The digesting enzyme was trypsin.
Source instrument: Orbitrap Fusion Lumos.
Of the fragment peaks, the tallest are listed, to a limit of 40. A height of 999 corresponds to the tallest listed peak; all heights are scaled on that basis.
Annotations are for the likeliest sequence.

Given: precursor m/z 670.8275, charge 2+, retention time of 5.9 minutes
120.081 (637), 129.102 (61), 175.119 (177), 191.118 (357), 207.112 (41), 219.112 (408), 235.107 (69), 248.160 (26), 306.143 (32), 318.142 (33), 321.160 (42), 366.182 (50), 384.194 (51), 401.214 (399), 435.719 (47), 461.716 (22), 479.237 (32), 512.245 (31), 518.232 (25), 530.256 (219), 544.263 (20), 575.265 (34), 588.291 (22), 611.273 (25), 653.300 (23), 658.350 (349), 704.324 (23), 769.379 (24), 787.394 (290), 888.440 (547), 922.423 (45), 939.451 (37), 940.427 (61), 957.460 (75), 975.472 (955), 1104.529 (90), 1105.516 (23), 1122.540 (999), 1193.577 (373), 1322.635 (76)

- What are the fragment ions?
  175.119: y1, 401.214: y3, 530.256: y4, 658.350: y5, 787.394: y6, 888.440: y7, 975.472: y8, 1122.540: y9, 1193.577: y10, 219.112: b2, 366.182: b3, 512.245: y4-H2O, 769.379: y6-H2O, 435.719: y7-H2O++, 957.460: y8-H2O, 479.237: y8-H2O++, 1104.529: y9-H2O, 1105.516: y9-NH3, 588.291: y10-H2O++, 922.423: b8-H2O, 461.716: b8-H2O++, 191.118: a2, 207.112: int FS-CO, 235.107: int FS, 306.143: int AFS, 120.081: immonium F

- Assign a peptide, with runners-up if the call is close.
  1. FAFSTEKEPER, 99%

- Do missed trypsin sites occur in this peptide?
  Missed sites: 1, after K7.